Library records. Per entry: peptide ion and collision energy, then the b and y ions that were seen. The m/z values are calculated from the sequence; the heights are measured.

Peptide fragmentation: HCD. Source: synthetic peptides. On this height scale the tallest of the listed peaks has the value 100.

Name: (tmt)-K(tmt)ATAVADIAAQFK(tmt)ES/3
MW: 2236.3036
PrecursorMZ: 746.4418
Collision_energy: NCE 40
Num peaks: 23
294.2177 2 b1++
329.7362 2 b2++
380.2601 12 b3++
415.7787 20 b4++
465.3128 15 b5++
500.8314 9 b6++
558.3448 100 b7++
587.4281 3 b1
592.3503 9 y3
614.8869 10 b8++
650.4055 7 b9++
658.4652 1 b2
685.9240 2 b10++
739.4188 9 y4
759.5129 2 b3
830.5500 3 b4
867.4774 4 y5
929.6184 2 b5
938.5145 6 y6
1000.6555 1 b6
1009.5516 5 y7
1115.6825 7 b7
1122.6356 1 y8

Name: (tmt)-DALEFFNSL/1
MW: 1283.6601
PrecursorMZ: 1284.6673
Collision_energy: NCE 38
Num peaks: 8
219.1339 1 y2
345.1971 51 b1
416.2343 69 b2
529.3184 54 b3
658.3609 100 b4
805.4293 30 b5
952.4977 7 b6
1066.5406 4 b7

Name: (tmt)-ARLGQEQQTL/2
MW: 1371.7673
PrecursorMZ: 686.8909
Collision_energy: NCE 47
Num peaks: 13
132.1019 52 y1
233.1496 33 y2
301.2073 31 b1
378.2399 29 b5++
442.7612 100 b6++
457.3084 25 b2
506.7905 66 b7++
570.3925 7 b3
570.8198 19 b8++
627.4139 51 b4
755.4725 19 b5
884.5151 52 b6
1012.5737 19 b7

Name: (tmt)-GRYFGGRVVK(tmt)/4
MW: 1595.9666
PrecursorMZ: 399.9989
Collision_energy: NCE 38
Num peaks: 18
222.1500 30 b2++
287.1917 10 b1
303.6817 4 b3++
341.8611 19 b7+++
374.8839 4 b8+++
376.2757 100 y1
394.2712 5 y5++
405.7266 7 b5++
422.7820 72 y6++
434.2374 17 b6++
475.3441 51 y2
496.3161 46 y7++
512.2879 2 b7++
574.4125 19 y3
577.8478 17 y8++
606.3561 2 b3
611.3563 3 b9++
867.4675 3 b6

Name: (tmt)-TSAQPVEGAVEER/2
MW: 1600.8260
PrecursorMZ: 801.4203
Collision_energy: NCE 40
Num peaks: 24
175.1190 71 y1
304.1616 32 y2
331.2179 27 b1
418.2499 39 b2
433.2041 8 y3
489.2870 46 b3
532.2725 5 y4
603.3097 5 y5
617.3456 100 b4
660.3311 48 y6
714.3984 6 b5
789.3737 11 y7
813.4668 11 b6
888.4421 7 y8
942.5094 8 b7
985.4949 54 y9
999.5308 8 b8
1070.5680 11 b9
1113.5535 5 y10
1169.6364 2 b10
1184.5906 9 y11
1271.6227 16 y12
1298.6790 2 b11
1427.7216 7 b12

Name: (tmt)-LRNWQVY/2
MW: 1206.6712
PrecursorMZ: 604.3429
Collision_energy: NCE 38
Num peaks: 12
182.0812 19 y1
281.1496 9 y2
343.2543 4 b1
400.2425 11 b4++
464.2717 100 b5++
499.3554 3 b2
513.8060 25 b6++
613.3983 3 b3
799.4776 7 b4
865.4315 3 y6
927.5362 16 b5
1026.6046 2 b6

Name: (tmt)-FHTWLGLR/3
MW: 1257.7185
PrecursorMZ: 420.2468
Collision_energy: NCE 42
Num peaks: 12
175.1190 60 y1
257.6524 23 b2++
288.2030 6 y2
308.1762 8 b3++
345.2245 44 y3
377.2386 100 b1
401.2159 1 b4++
458.3085 50 y4
514.2975 28 b2
615.3452 5 b3
644.3879 11 y5
745.4355 3 y6

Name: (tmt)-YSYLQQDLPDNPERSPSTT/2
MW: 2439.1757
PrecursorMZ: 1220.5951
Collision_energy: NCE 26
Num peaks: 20
393.2336 19 b1
405.1980 7 y4
480.2656 12 b2
643.3289 16 b3
648.3311 20 y6
756.4130 27 b4
874.4265 21 y8
884.4716 15 b5
974.9838 19 b14++
988.4694 100 y9
1012.5301 16 b6
1018.4998 25 b15++
1110.5421 14 b17++
1127.5570 99 b7
1161.0660 34 b18++
1200.5491 53 y11
1240.6411 57 b8
1313.6332 66 y12
1452.7208 41 b10
1566.7638 10 b11

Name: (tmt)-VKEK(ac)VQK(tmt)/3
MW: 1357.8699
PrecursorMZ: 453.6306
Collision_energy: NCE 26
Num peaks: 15
252.6708 5 y2++
293.6917 1 b3++
302.2050 10 y3++
376.2757 46 y1
378.7445 61 b4++
387.2578 8 y4++
428.2787 27 b5++
451.7791 3 y5++
457.3336 26 b2
492.3080 6 b6++
504.3343 100 y2
586.3762 18 b3
603.4027 88 y3
756.4817 17 b4
855.5501 6 b5

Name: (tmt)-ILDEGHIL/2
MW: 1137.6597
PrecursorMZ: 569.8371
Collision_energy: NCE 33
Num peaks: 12
245.1860 5 y2
343.2543 3 b1
382.2449 2 y3
439.2664 1 y4
447.7478 100 b6++
456.3383 2 b2
504.2898 12 b7++
568.3090 2 y5
571.3653 16 b3
700.4079 7 b4
757.4293 50 b5
894.4882 10 b6